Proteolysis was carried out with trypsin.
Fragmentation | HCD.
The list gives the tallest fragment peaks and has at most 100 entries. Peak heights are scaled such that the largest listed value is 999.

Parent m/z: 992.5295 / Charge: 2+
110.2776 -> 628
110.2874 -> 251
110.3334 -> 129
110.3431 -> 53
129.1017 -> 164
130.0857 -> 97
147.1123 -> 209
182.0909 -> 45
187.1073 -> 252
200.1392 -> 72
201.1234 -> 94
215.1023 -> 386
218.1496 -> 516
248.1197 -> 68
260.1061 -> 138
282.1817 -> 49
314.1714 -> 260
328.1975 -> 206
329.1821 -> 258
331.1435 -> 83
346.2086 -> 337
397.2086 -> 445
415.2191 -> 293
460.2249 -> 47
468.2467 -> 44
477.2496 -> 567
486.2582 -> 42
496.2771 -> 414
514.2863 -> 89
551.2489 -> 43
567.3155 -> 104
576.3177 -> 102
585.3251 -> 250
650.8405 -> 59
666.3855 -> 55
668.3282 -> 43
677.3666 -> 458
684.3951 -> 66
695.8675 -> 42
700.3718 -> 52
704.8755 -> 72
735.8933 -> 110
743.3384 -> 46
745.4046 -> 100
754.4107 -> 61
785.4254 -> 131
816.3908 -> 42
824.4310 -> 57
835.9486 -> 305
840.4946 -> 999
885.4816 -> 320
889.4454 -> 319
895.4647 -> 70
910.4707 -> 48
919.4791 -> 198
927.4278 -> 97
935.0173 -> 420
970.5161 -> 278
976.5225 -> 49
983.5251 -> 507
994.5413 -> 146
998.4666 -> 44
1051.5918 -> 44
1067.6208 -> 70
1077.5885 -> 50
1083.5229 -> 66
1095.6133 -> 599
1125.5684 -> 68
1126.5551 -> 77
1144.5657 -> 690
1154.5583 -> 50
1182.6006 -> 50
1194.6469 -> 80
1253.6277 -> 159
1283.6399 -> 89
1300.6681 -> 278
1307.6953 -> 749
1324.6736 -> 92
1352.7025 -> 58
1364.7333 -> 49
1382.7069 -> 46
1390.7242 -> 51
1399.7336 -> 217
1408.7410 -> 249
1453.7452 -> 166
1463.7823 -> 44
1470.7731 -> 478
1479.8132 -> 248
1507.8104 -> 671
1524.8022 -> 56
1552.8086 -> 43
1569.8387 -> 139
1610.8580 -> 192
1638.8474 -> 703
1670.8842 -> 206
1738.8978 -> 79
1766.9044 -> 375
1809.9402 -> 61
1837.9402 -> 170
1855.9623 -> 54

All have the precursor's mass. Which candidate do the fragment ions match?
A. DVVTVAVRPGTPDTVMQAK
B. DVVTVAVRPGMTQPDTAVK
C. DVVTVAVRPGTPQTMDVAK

A. Per candidate, the matched b and y ions number 37 for A, 24 for B and 28 for C.

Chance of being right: 99%
Peak annotations:
129.1017  y1-H2O
130.0857  y1-NH3
147.1123  y1
187.1073  a2
200.1392  y2-H2O
201.1234  y2-NH3
215.1023  b2
218.1496  y2
260.1061  int MQ
314.1714  b3
328.1975  y3-H2O
329.1821  y3-NH3
331.1435  int MQA
346.2086  y3
397.2086  b4-H2O
415.2191  b4
460.2249  y4-NH3
477.2496  y4
496.2771  b5-H2O
514.2863  b5
567.3155  b6-H2O
576.3177  y5
585.3251  b6
650.8405  y12 2+
666.3855  b7-H2O
677.3666  y6
684.3951  b7
695.8675  b14-H2O 2+
700.3718  y13 2+
704.8755  b14 2+
735.8933  y14 2+
745.4046  b15-H2O 2+
754.4107  b15 2+
785.4254  y15 2+
835.9486  y16 2+
840.4946  b8
885.4816  y17 2+
889.4454  y8
910.4707  b18-H2O 2+
919.4791  b18 2+
935.0173  y18 2+
983.5251  prec-H2O 2+
1067.6208  a11
1095.6133  b11
1126.5551  y11-H2O
1144.5657  y11
1283.6399  y12-NH3
1300.6681  y12
1307.6953  b13
1382.7069  y13-NH3
1390.7242  b14-H2O
1399.7336  y13
1408.7410  b14
1453.7452  y14-NH3
1470.7731  y14
1479.8132  a15
1507.8104  b15
1552.8086  y15-NH3
1569.8387  y15
1610.8580  a16
1638.8474  b16
1670.8842  y16
1766.9044  b17
1837.9402  b18